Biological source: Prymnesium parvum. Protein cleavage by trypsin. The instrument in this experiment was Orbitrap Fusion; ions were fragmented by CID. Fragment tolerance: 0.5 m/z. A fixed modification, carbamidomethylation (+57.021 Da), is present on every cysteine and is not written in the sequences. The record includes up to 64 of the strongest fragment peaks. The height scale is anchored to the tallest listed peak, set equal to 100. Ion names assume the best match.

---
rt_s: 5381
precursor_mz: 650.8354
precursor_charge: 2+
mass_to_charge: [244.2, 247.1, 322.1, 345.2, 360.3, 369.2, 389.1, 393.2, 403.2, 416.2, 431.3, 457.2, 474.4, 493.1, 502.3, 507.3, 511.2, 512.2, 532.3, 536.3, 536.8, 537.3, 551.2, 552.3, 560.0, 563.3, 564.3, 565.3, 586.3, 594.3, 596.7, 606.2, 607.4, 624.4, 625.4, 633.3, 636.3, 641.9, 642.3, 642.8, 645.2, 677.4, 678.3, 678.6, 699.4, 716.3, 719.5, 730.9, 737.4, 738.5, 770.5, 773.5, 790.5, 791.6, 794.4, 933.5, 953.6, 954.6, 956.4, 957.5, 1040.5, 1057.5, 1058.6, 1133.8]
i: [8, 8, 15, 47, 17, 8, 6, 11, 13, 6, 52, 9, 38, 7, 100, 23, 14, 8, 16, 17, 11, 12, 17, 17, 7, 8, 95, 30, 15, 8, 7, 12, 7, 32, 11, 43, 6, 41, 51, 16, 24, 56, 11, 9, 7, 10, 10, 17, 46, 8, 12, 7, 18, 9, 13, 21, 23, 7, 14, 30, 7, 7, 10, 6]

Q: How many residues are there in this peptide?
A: Residue count: 11.

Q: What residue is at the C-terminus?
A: It is arginine (R).

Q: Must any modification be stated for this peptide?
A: Yes, it is modified: oxidation on M3.

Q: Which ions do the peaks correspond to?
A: y5+ 564.3, y6+ 677.4, precursor-H2O++ 642.3, b6+ 737.4, b5+ 624.4, y5+ 13C 565.3, y4+ 507.3, y8+ 953.6, y7+ 790.5, y2+ 322.1, b4+ 511.2, b7+ 794.4, b5-H2O+ 606.2, b5+ 13C 625.4, y3+ 393.2, y6+ 13C 678.3, y7+ 13C 791.6, b6+ 13C 738.5, y10++ 594.3, b4-H2O+ 493.1, y8+ 13C 954.6, y7-NH3+ 773.5

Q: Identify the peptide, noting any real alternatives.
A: LSM[+15.9949]YLLGNAFR
Estimated probability: 99%
Lower-ranked matches: none found